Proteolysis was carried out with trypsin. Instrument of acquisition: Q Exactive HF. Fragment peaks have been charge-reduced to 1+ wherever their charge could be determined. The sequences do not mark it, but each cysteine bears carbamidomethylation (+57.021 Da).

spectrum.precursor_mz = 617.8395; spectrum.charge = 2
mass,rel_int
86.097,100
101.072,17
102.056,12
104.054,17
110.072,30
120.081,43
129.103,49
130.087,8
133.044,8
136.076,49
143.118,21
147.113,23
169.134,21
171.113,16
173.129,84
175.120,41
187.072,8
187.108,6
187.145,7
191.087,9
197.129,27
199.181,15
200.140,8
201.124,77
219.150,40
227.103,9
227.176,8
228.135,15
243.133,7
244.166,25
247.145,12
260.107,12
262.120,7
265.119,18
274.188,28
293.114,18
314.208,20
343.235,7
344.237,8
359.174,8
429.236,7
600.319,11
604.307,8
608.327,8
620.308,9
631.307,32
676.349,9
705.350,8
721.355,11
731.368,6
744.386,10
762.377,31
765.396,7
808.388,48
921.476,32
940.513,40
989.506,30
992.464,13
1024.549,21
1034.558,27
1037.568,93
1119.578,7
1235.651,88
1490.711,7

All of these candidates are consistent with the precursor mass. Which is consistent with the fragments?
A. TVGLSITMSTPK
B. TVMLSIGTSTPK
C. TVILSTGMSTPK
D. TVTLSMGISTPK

Answer: C (TVILSTGMSTPK). Ion matches (b and y): 4 for A, 4 for B, 9 for C and 4 for D.

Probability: 99%
Explained peaks: [(86.097, "imm. L/I"), (104.054, "imm. M"), (129.103, "y1-H2O"), (130.087, "y1-NH3"), (147.113, "y1"), (173.129, "a2"), (201.124, "b2"), (244.166, "y2"), (314.208, "b3"), (620.308, "y6"), (721.355, "y7"), (808.388, "y8"), (921.476, "y9"), (1034.558, "y10")]